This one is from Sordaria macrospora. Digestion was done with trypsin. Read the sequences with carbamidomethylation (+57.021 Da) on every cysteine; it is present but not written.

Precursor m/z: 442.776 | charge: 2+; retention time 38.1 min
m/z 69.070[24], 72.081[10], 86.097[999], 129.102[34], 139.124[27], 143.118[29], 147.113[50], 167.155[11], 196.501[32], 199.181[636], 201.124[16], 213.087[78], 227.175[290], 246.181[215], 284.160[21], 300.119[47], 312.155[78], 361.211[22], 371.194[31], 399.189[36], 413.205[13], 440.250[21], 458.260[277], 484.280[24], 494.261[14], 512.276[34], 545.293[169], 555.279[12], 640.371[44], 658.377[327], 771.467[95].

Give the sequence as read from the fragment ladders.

The precursor sits at m/z 442.776 with charge 2+, so the neutral mass is 883.537 Da.

The y-ion series, read from the C-terminus, with a start of 19.018 (water plus a proton):
y1 147.113: +128.095 = K
y2 246.181: +99.068 = V
y3 361.211: +115.030 = D
y4 458.260: +97.049 = P
y5 545.293: +87.033 = S
y6 658.377: +113.084 = L/I
y7 771.467: +113.090 = L/I
From the last y ion up to MH+: 113.08 = L/I

The spectrum is assigned to ILLSPDVK, calculated mass 883.538 Da. The mass differences alone cannot distinguish L from I.

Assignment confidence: 0.99
Labelled peaks:
72.081 imm. V
86.097 imm. L/I
129.102 y(1)-H2O
147.113 y(1)
199.181 a(2)
201.124 internal LS
213.087 internal PD
227.175 b(2)
246.181 y(2)
300.119 internal SPD
312.155 internal PDV
361.211 y(3)
399.189 internal SPDV
413.205 internal LSPD
440.250 y(4)-H2O
458.260 y(4)
545.293 y(5)
640.371 y(6)-H2O
658.377 y(6)
771.467 y(7)